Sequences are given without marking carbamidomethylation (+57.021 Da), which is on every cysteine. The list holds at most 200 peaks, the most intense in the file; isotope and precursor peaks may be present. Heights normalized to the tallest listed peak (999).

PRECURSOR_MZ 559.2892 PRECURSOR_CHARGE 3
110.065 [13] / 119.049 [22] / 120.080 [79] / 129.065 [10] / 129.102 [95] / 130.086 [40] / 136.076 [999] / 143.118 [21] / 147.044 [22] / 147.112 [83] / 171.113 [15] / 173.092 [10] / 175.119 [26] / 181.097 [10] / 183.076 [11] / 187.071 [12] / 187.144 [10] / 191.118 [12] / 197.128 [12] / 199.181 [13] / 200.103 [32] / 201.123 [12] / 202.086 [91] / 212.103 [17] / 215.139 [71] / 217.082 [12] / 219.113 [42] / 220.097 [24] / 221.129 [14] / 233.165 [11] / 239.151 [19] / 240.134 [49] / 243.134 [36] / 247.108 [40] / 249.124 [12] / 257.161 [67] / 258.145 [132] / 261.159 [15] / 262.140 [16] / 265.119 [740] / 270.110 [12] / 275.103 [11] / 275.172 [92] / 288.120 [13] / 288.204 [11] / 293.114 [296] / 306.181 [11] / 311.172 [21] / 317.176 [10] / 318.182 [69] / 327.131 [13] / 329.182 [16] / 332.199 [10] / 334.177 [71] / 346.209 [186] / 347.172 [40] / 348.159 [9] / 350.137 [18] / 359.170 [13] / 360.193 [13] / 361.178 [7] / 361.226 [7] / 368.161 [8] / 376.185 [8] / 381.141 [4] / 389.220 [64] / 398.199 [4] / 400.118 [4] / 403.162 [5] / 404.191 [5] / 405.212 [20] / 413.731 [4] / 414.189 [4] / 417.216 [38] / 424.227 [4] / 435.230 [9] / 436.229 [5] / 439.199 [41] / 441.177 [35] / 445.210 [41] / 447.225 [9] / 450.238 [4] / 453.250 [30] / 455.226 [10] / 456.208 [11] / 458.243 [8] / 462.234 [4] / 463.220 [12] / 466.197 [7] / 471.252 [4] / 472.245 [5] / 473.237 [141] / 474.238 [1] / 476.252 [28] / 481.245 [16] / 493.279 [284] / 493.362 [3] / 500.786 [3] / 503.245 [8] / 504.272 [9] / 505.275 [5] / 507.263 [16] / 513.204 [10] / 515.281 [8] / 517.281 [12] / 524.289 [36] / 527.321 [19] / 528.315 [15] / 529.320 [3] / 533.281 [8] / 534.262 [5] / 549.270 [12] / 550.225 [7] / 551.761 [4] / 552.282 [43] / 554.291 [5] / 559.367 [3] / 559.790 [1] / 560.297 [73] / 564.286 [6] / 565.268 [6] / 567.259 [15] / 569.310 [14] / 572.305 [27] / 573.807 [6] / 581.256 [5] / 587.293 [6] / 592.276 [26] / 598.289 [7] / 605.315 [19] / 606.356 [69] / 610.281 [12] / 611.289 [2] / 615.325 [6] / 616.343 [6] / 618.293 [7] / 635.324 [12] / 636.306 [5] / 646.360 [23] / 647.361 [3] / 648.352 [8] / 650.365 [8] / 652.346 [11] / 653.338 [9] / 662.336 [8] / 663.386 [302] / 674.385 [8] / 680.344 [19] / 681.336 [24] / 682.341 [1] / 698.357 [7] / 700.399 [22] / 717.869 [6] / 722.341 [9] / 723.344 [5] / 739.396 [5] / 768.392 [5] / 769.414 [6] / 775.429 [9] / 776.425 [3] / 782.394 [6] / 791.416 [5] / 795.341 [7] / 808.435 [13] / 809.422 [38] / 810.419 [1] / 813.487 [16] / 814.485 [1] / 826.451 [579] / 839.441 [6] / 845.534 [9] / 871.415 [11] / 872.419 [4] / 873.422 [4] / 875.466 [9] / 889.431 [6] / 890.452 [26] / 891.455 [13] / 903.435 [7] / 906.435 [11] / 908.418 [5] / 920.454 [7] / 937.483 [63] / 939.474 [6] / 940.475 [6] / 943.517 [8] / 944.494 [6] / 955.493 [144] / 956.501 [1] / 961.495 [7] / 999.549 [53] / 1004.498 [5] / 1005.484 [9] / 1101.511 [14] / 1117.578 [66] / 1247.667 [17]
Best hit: IEADTFGELKVPNDK 90%
Modifications: none; Formula: C74H118N18O26; Calculated monoisotopic mass: 1674.8465 Da; Precursor mass error: -0.4 ppm; Bonds covered: 11 of 14; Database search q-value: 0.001; Neutral mass: 1674.846 Da; Residues whose order the peaks leave open: I1-E2, A3-D4, G7-E8
Annotated peaks:
120.080  F immonium
129.102  y1-H2O
130.086  y1-NH3
147.112  y1
215.139  a2
243.134  b2
262.140  y2
376.185  y3
455.226  y4-H2O
456.208  y4-NH3
473.237  y4
474.238  y4 13C
554.291  y5-H2O
572.305  y5
573.807  y10^2
615.325  y11-H2O^2
700.399  y6
813.487  y7
814.485  y7 13C
999.549  y9
1247.667  y11
Likely co-fragmented peptide: YEYGIFAQK [z=2] - y2 275.172, b2 293.114, y3 346.209, y4 493.279, y6 663.386, y7 826.451, y8 955.493

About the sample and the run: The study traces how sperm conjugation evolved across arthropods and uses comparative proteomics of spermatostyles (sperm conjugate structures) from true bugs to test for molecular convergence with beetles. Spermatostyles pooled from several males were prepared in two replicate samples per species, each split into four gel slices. Experimental condition: organism: Cuerna striata; material: spermatostyles (pooled from several males); extract: SDS-PAGE gel slice, in-gel tryptic digest; fraction: gel slice 2. Proteins were digested with trypsin. The mass spectrometer used for acquisition was Orbitrap Fusion Lumos.